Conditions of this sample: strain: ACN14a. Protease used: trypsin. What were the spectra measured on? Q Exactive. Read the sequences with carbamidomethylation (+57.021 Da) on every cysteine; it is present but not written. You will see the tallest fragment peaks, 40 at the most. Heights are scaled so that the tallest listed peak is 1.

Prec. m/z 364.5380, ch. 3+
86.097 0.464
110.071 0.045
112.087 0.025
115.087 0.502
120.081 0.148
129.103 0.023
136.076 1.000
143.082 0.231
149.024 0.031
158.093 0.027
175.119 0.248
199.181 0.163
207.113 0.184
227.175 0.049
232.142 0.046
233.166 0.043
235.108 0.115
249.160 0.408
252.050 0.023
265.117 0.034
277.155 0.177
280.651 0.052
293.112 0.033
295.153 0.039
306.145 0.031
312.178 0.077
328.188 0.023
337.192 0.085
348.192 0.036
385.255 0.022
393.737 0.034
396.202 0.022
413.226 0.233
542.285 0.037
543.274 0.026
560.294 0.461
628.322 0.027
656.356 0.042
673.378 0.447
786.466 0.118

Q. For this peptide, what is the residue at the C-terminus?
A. R, that is, arginine.

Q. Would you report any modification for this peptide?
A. No, there is none to report.

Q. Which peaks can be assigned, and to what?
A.
175.119  y1 +R
312.178  y2 +H
413.226  y3 +T
560.294  y4 +F
280.651  y4²⁺
673.378  y5 +L
337.192  y5²⁺
786.466  y6 +L
393.737  y6²⁺
143.082  b2 +AA
306.145  b3 +Y
158.093  y1-NH3
295.153  y2-NH3
396.202  y3-NH3
542.285  y4-H2O
656.356  y5-NH3
328.188  y5-H2O²⁺
115.087  a2
199.181  int(LL-CO)
207.113  int(AY-CO)
227.175  int(LL)
235.108  int(AY)
249.160  int(YL-CO)
277.155  int(YL)
348.192  int(AYL)
86.097  immonium L/I
110.071  immonium H
112.087  immonium R-NH3
120.081  immonium F
136.076  immonium Y

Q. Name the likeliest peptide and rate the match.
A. AAYLLFTHR (confidence 0.99)

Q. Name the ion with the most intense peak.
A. m/z 136.076 is assigned as immonium Y, that is, the immonium ion of tyrosine.

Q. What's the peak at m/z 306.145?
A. The peak at m/z 306.145 comes from b3, that is, the first 3 residues (AAY), charge 1+.